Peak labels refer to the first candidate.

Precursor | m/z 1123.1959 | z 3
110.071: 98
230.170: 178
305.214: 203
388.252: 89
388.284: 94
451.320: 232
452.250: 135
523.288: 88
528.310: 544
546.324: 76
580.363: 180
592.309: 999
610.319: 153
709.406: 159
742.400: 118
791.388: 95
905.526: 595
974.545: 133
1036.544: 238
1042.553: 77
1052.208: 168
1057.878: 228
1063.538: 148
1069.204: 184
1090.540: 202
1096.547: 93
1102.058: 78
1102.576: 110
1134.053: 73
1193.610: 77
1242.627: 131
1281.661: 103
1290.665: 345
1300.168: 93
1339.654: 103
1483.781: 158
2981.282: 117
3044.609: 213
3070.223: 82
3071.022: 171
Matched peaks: 451.320 [y1], 580.363 [y2], 709.406 [y3], 905.526 [y5], 791.388 [y10(2+)], 1339.654 [y22(2+)], 452.250 [b1], 523.288 [b2], 974.545 [y6-H3PO4], 1483.781 [y10-H3PO4], 742.400 [y10-H3PO4(2+)], 1193.610 [y20-H3PO4(2+)], 1290.665 [y22-H3PO4(2+)], 592.309 [b3-H3PO4], 1090.540 [parent-H3PO4(3+)], 110.071 [immonium H], 305.214 [cleaved tag]
Potential peptides:
1) (tmtpro)-M(ox)AS(ph)PPPSGPPSAAHTPFHQS(ph)PVEEK(tmtpro), 0.90
PTMs: a TMTpro tag on the N-terminus, oxidation on M1, phosphorylation on S3, phosphorylation on S20 and a TMTpro tag on K25; Molecular formula: C130[13C]14H223N33[15N]4O49P2S; Explained intensity: 53%; Bond coverage: 8 of 24; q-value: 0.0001; Source protein: Microtubule-associated protein 1A (Map1a, Q9QYR6); Protein positions: 989-1013; Order not fixed by the main ion series: P4-T15, P16-S20, P21-V22

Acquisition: The sample material stems from Mus musculus. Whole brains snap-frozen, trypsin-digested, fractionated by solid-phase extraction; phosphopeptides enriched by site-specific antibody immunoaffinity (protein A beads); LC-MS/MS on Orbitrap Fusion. Sample details: material: whole brain; time: postnatal day 21; extract: phosphopeptide immunoaffinity enrichment. Digested with trypsin. The measurements used Orbitrap Fusion as the mass spectrometer and HCD for fragmentation.